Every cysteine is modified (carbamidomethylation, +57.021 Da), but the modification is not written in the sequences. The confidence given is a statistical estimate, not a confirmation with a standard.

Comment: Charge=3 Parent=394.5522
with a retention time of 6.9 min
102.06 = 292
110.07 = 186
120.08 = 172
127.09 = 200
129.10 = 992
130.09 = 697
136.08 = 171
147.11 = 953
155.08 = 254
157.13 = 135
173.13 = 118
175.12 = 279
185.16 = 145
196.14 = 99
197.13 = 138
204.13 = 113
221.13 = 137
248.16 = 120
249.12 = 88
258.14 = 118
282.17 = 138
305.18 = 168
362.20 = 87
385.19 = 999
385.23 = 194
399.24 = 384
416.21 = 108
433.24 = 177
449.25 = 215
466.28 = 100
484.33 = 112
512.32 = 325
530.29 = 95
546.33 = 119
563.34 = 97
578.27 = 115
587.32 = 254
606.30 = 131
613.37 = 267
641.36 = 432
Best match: RGGNPLGPAGTGK
Confidence: very strong
Elemental formula: C49H84N18O16
Precursor error: +3.0 ppm
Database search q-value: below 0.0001
Organism: Chlamydomonas reinhardtii
Order not shown by the fragments: R1-N4, P5-L6
Assigned peaks:
mz,ion
127.09,int. GP-CO
129.10,y1-H2O
130.09,y1-NH3
147.11,y1
155.08,int. GP
204.13,y2
305.18,y3
362.20,y4
385.19,b4
416.21,y5-NH3
433.24,y5
530.29,y6
587.32,y7

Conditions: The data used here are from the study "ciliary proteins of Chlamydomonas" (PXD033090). Origin (species): Chlamydomonas reinhardtii. Experimental condition: strain: 21gr (CC-1690, mt+); genotype: wild type; material: cilia. Peptides were produced with trypsin as the protease. For these measurements the instrument was Q Exactive HF and fragmentation was done by HCD.